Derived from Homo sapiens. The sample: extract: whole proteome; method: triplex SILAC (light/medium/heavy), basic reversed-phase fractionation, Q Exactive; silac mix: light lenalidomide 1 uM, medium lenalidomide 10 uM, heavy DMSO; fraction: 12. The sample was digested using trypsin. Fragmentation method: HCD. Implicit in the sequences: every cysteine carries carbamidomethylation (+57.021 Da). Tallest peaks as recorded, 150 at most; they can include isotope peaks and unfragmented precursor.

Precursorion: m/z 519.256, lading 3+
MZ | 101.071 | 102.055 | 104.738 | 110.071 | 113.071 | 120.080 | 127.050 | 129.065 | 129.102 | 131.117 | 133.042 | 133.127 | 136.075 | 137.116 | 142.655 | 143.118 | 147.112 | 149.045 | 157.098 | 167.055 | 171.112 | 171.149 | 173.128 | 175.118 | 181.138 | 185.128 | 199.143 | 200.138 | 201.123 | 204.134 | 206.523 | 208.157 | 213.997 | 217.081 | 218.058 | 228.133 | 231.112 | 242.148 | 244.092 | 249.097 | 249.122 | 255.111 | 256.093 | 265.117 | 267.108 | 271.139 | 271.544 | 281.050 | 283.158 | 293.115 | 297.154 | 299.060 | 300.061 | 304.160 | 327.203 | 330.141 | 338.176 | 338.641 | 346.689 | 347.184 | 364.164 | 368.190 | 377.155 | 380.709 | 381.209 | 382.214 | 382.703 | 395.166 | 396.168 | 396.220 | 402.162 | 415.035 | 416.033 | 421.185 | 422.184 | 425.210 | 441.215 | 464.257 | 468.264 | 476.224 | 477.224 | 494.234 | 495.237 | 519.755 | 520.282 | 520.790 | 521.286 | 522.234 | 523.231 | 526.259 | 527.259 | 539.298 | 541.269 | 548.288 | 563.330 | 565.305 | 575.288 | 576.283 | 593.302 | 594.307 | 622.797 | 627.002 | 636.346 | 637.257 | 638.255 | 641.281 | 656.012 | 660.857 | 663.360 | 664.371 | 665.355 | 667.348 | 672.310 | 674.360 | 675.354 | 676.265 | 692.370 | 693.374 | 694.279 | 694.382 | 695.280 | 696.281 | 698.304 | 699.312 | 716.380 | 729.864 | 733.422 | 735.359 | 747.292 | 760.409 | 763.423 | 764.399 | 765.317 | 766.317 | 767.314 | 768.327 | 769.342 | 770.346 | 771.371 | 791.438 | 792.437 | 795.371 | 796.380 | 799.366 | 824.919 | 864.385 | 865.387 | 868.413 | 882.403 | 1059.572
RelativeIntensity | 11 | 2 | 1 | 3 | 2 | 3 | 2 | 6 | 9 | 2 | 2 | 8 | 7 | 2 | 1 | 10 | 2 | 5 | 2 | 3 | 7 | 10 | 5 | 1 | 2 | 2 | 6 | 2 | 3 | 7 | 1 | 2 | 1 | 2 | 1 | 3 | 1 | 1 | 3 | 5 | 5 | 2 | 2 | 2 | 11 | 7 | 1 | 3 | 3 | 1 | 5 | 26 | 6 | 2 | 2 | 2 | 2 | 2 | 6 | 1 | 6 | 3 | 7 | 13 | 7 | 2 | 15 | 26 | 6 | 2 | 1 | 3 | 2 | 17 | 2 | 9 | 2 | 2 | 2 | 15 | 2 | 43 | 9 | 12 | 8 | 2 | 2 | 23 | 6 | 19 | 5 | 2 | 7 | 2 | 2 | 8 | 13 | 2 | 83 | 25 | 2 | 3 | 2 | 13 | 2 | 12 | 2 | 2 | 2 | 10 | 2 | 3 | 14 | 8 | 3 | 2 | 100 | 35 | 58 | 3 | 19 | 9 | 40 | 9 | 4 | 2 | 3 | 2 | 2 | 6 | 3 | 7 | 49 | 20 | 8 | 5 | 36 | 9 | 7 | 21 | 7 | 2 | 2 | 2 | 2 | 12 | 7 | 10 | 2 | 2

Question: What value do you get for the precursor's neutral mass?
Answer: Applying (m/z − 1.00728) × 3 yields 1554.746 Da.

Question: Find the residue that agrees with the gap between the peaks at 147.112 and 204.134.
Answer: The match is glycine (G): gap 57.022, residue mass 57.021.

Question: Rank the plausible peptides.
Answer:
1. EHQVVVVAGDTGCGK (very high)

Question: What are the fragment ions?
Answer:
* 147.112 = y1
* 204.134 = y2
* 364.164 = y3
* 421.185 = y4
* 522.234 = y5
* 637.257 = y6
* 694.279 = y7
* 765.317 = y8
* 864.385 = y9
* 267.108 = b2
* 395.166 = b3
* 494.234 = b4
* 593.302 = b5
* 297.154 = b5²⁺
* 692.370 = b6
* 346.689 = b6²⁺
* 791.438 = b7
* 396.220 = b7²⁺
* 129.102 = y1-H2O
* 676.265 = y7-H2O
* 338.641 = y7-H2O²⁺
* 249.097 = b2-H2O
* 377.155 = b3-H2O
* 476.224 = b4-H2O
* 575.288 = b5-H2O
* 674.360 = b6-H2O
* 338.176 = b6-NH3²⁺
* 102.055 = a1
* 565.305 = a5
* 664.371 = a6
* 129.065 = int AG
* 143.118 = int VA-CO
* 171.112 = int VA
* 171.149 = int VV-CO
* 199.143 = int VV
* 200.138 = int QV-CO
* 217.081 = int DT
* 218.058 = int GC
* 228.133 = int QV
* 244.092 = int AGD
* 327.203 = int QVV
* 464.257 = int HQVV
* 101.071 = imm Q
* 110.071 = imm H
* 133.042 = imm C(cam)
* 396.168 = b3+i
* 477.224 = b4-H2O+i
* 495.237 = b4+i
* 594.307 = b5+i
* 638.255 = y6+i
* 693.374 = b6+i
* 694.382 = b6+2i
* 695.280 = y7+i
* 696.281 = y7+2i
* 766.317 = y8+i
* 767.314 = y8+2i
* 792.437 = b7+i
* 865.387 = y9+i